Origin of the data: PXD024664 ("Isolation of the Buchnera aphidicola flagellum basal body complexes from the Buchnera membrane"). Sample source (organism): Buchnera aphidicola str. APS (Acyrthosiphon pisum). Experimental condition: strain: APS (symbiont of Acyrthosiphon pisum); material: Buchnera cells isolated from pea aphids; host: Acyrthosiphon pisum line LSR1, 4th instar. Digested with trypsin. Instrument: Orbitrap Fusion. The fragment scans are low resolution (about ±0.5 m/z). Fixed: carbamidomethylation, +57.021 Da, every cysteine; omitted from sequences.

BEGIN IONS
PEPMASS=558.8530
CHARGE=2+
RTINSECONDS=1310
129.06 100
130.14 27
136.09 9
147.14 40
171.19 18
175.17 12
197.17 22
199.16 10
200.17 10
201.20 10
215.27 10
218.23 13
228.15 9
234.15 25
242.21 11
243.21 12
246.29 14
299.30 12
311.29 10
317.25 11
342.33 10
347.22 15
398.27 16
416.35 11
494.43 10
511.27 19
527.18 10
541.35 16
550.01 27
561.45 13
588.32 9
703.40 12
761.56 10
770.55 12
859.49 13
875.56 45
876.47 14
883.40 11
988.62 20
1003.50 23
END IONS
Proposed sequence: KINSITILSK
Assignment confidence: very strong, 99%
Modified residues: none | Share of listed intensity explained: 47% | Backbone bonds with an ion: 7 of 9 | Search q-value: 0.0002
Fragment annotation: y(1) = 147.14; y(2) = 234.15; y(3) = 347.22; y(5) = 561.45; y(7) = 761.56; y(8) = 875.56; y(9) = 988.62; b(2) = 242.21; b(7) = 770.55; y(1)-H2O = 129.06; precursor-H2O^2+ = 550.01; y(8) isotope = 876.47